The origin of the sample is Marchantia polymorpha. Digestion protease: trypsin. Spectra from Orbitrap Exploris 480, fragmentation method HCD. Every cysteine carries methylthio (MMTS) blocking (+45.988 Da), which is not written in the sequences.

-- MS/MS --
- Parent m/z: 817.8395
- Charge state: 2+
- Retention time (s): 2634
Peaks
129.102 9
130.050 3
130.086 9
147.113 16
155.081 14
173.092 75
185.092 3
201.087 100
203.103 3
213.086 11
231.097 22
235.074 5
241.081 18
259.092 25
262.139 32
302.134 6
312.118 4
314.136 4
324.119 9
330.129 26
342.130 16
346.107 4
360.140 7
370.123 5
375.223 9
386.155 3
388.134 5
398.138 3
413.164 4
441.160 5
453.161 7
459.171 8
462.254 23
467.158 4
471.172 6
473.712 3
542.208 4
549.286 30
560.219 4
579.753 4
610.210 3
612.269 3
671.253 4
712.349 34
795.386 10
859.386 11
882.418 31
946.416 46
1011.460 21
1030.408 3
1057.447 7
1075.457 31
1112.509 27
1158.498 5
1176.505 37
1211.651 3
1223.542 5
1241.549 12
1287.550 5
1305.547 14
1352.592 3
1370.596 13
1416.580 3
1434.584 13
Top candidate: AEEETESM(+15.99)YSSIDK - very high
Elemental formula: C66H103N15O31S; Calculated monoisotopic mass: 1633.6665 Da; Backbone bonds with an ion: 12 of 13; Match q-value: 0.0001; Species: Marchantia polymorpha; Order not fixed by the main ion series: A1-E2
Ions assigned:
  129.102 y1-H2O
  130.086 y1-NH3
  147.113 y1
  173.092 a2
  201.087 b2
  203.103 internal-ET-CO
  213.086 internal-ET-H2O
  231.097 internal-ET
  235.074 internal-SM(+15.99)
  241.081 internal-EE-H2O
  259.092 internal-EE
  262.139 y2
  302.134 a3
  312.118 b3-H2O
  330.129 b3
  342.130 internal-EET-H2O
  360.140 internal-EET
  370.123 internal-EEE-H2O
  375.223 y3
  388.134 internal-EEE
  398.138 internal-SM(+15.99)Y
  441.160 b4-H2O
  459.171 b4
  462.254 y4
  473.712 y8²⁺
  542.208 b5-H2O
  549.286 y5
  560.219 b5
  579.753 y10-H2O²⁺
  671.253 b6-H2O
  712.349 y6
  795.386 y7-CH4SO
  859.386 y7
  882.418 y8-CH4SO
  946.416 y8
  1011.460 y9-CH4SO
  1057.447 y9-H2O
  1075.457 y9
  1112.509 y10-CH4SO
  1158.498 y10-H2O
  1176.505 y10
  1241.549 y11-CH4SO
  1305.547 y11
  1370.596 y12-CH4SO
  1416.580 y12-H2O
  1434.584 y12